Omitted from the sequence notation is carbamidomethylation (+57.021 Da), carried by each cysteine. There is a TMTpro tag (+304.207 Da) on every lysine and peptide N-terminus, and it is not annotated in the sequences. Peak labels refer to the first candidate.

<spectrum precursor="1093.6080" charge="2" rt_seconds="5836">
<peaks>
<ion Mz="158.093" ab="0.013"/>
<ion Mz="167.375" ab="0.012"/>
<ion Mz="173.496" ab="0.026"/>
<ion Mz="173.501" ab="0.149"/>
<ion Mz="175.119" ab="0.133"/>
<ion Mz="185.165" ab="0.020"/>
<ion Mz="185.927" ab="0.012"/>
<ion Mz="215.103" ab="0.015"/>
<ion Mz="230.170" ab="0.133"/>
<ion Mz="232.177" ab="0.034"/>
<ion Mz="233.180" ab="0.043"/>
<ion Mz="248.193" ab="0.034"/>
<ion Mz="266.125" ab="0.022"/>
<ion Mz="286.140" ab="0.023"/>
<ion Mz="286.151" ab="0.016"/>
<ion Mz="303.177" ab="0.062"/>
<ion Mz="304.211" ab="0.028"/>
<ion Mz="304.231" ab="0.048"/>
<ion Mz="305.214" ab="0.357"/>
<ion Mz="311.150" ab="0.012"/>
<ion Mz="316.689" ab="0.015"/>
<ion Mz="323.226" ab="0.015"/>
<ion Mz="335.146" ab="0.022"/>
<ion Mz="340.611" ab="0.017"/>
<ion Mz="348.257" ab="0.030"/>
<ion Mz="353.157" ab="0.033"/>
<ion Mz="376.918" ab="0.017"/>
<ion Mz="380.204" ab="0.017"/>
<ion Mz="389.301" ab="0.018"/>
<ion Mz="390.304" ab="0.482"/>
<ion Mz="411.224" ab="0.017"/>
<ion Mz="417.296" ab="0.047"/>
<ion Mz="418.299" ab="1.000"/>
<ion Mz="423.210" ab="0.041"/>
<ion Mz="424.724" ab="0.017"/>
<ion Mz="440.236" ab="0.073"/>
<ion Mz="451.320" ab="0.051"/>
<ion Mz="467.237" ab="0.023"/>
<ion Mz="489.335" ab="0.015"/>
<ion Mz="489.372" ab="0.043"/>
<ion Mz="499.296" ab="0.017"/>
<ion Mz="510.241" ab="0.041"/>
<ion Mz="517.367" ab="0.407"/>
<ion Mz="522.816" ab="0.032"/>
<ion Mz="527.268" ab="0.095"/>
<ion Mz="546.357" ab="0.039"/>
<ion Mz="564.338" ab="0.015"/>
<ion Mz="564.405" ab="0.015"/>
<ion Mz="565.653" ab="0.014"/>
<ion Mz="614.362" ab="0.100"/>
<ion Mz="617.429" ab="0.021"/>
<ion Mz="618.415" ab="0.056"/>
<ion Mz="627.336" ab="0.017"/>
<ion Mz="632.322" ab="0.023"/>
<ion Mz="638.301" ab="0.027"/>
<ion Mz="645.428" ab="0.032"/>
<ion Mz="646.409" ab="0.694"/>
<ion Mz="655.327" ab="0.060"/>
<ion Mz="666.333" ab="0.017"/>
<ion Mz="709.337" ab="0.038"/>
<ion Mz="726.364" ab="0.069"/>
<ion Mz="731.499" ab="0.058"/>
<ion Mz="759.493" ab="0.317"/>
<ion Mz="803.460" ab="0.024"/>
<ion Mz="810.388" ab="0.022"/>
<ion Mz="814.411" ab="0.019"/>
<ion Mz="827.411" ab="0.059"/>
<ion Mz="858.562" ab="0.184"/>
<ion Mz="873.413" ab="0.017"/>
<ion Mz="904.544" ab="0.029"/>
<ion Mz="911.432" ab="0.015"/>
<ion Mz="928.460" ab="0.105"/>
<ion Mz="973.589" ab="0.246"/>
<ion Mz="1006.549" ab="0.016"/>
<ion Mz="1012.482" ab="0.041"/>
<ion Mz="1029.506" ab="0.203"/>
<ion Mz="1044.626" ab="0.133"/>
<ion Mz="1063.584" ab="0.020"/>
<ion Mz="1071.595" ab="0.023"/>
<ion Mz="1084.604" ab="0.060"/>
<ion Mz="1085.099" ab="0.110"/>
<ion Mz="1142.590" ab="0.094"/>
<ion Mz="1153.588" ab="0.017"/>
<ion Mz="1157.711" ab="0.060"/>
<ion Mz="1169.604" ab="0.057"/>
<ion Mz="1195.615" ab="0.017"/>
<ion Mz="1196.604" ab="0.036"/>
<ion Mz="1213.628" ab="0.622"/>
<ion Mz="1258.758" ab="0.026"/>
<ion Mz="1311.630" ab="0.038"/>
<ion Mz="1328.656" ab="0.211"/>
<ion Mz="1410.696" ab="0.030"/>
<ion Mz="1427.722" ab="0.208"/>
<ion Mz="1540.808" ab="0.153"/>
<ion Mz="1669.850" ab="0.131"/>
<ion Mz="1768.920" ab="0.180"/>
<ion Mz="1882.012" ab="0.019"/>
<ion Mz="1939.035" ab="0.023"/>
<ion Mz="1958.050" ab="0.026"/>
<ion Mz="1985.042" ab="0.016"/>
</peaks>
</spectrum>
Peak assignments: [(175.119, "y1 +R"), (303.177, "y2 +Q"), (440.236, "y3 +H"), (527.268, "y4 +S"), (655.327, "y5 +Q"), (726.364, "y6 +A"), (827.411, "y7 +T"), (928.460, "y8 +T"), (1029.506, "y9 +T"), (1142.590, "y10 +I"), (1213.628, "y11 +A"), (1328.656, "y12 +D"), (1427.722, "y13 +V"), (1540.808, "y14 +I"), (1669.850, "y15 +E"), (1768.920, "y16 +V"), (418.299, "b1 +I"), (517.367, "b2 +V"), (646.409, "b3 +E"), (759.493, "b4 +I"), (858.562, "b5 +V"), (973.589, "b6 +D"), (1044.626, "b7 +A"), (1157.711, "b8 +I"), (1258.758, "b9 +T"), (1006.549, "b16^2"), (158.093, "y1-NH3"), (286.151, "y2-NH3"), (423.210, "y3-NH3"), (510.241, "y4-NH3"), (638.301, "y5-NH3"), (709.337, "y6-NH3"), (810.388, "y7-NH3"), (911.432, "y8-NH3"), (1012.482, "y9-NH3"), (1195.615, "y11-H2O"), (1196.604, "y11-NH3"), (1311.630, "y12-NH3"), (1410.696, "y13-NH3"), (390.304, "a1"), (489.372, "a2"), (618.415, "a3"), (731.499, "a4"), (1084.604, "precursor-H2O^2"), (1085.099, "precursor-NH3^2"), (215.103, "internal VD"), (266.125, "internal HQ"), (286.140, "internal VDA"), (335.146, "internal QSH-H2O"), (353.157, "internal QSH"), (305.214, "cleaved tag")]
Sequences that fit:
1. IVEIVDAITTTAQSHQR - 99%
Modified residues: only the fixed ones
Formula: C88[13C]7H161N25[15N]2O31
Calculated mass: 2185.2027 Da
Intensity explained: 83%
Bond coverage: 16 of 16
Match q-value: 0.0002
Taxon: Rattus norvegicus
Neutral mass: 2185.201 Da
Stretches of unproven order: none

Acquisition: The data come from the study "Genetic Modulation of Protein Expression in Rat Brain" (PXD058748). Species sampled: Rattus norvegicus. Recorded for this sample: material: whole brain. Protein cleavage by trypsin. Spectra from Orbitrap Fusion, fragmentation method HCD.